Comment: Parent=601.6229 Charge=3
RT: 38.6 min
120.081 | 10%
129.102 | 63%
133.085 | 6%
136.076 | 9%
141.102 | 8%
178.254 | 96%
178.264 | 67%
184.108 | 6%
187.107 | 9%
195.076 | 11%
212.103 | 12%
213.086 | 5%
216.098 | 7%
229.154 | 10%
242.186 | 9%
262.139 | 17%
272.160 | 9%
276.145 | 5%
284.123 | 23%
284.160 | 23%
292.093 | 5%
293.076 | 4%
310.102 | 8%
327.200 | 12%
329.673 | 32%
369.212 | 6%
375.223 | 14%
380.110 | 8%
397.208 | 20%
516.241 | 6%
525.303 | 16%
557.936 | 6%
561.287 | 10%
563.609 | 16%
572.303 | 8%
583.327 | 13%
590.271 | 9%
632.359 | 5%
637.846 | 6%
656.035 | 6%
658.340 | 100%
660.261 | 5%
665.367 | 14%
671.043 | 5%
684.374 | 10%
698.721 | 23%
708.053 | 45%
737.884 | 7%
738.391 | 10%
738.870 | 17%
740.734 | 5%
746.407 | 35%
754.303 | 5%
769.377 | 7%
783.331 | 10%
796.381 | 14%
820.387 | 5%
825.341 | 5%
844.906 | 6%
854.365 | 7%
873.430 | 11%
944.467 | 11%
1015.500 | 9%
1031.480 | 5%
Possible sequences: {"NPDGFEKAASQPGELKD": "99%"}
Modifications: none | Calculated monoisotopic mass: 1801.8483 Da | Precursor error: -0.8 ppm | Intensity explained: 39% | Species: Homo sapiens | Neutral mass: 1801.847 Da
Labelled peaks: 262.139 = y(2), 375.223 = y(3), 561.287 = y(5), 658.340 = y(6), 329.673 = y(6)^2+, 873.430 = y(8), 944.467 = y(9), 1015.500 = y(10), 572.303 = y(11)^2+, 738.870 = y(14)^2+, 796.381 = y(15)^2+, 844.906 = y(16)^2+, 563.609 = y(16)^3+, 212.103 = b(2), 660.261 = b(6), 769.377 = y(7)-17, 195.076 = b(2)-17, 310.102 = b(3)-17, 184.108 = a(2), 284.123 = int(PGE), 397.208 = int(PGEL), 525.303 = int(PGELK), 120.081 = Imm-F

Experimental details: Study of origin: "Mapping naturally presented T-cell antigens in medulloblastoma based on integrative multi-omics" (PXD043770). This one is from Homo sapiens. The workflow contained no protease digestion step. MS/MS on Orbitrap Fusion Lumos, fragmentation by HCD.